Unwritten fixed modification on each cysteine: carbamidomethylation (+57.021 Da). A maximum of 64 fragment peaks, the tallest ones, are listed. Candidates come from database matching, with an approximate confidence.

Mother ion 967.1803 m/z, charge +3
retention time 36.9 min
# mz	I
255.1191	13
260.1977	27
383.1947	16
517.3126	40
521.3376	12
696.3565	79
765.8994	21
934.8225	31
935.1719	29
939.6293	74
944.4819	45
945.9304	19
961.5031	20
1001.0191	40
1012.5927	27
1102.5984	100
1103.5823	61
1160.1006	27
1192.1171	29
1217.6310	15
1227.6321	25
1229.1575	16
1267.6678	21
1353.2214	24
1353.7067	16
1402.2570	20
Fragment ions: [(260.1977, "y2"), (383.1947, "int PAVD"), (517.3126, "y4"), (696.3565, "b7"), (765.8994, "b16^2"), (944.4819, "b19^2"), (961.5031, "precursor-NH3^3"), (1001.0191, "b20^2"), (1012.5927, "y9"), (1102.5984, "y21^2"), (1160.1006, "y22^2"), (1192.1171, "b24^2"), (1227.6321, "b25^2"), (1353.2214, "y26^2")]
Sequences that fit:
1. PPTATIDPAGAVRPGEELDLPAVDAWLK (0.90)
Modifications: none
Elemental formula: C131H207N33O41
Precursor error: +2.2 ppm
Cleavages seen: 9 of 27
Order taken from the database: T3-I6, P8-E16, E17-D19, P21-D24, L27-K28

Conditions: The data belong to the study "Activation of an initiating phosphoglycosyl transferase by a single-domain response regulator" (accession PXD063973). The sample under study is from Myxococcus xanthus DK 1622. Conditions of this sample: strain: DK1622 background; material: cells. Proteins were digested with trypsin. Which instrument and fragmentation? Orbitrap Exploris 480 and HCD.